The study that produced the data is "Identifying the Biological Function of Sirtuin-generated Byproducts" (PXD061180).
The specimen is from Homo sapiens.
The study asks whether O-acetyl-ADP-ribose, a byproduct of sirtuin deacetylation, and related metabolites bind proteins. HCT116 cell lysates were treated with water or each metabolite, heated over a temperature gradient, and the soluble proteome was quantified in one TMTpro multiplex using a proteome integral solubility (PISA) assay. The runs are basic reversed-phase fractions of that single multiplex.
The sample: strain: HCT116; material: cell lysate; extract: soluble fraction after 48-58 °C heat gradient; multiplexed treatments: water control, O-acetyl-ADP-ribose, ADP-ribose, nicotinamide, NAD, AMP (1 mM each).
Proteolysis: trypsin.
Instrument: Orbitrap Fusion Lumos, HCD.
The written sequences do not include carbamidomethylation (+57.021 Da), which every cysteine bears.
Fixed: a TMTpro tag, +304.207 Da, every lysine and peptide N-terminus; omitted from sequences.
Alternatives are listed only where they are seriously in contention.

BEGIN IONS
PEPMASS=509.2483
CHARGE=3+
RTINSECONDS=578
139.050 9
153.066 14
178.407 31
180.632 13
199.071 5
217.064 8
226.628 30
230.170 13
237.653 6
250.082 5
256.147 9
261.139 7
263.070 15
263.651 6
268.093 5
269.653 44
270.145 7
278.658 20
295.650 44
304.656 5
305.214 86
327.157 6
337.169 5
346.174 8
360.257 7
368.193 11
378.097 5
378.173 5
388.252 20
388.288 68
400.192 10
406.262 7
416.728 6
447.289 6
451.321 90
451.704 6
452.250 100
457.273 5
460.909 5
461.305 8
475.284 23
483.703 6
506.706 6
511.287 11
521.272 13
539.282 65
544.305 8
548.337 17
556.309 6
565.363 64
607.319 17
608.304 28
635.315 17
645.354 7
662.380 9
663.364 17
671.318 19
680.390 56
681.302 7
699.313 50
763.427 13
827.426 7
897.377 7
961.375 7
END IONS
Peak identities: 263.070 M(+15.99)D internal | 305.214 cleaved tag | 451.321 y1 | 452.250 b1 | 475.284 b2-CH4SO | 511.287 a2 | 521.272 b2-H2O | 539.282 b2 | 548.337 y2-NH3 | 565.363 y2 | 635.315 b3-CH4SO | 662.380 y3-H2O | 663.364 y3-NH3 | 671.318 a3 | 680.390 y3 | 681.302 b3-H2O | 699.313 b3 | 763.427 y4-CH4SO | 827.426 y4 | 897.377 b5-CH4SO | 961.375 b5
Rank 1: M(+15.99)SCM(+15.99)DNK
Certainty: 99%
Mods: oxidation on M1 and oxidation on M4
Elemental formula: C48[13C]14H106N12[15N]4O21S3
Theoretical neutral mass: 1524.7232 Da
Error: -0.1 ppm
Share of listed intensity explained: 56%
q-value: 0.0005
Source protein: Filamin-A (FLNA, P21333)
Residues: 1400-1406
Measured neutral mass: 1524.723 Da
Residues the ladder does not order: none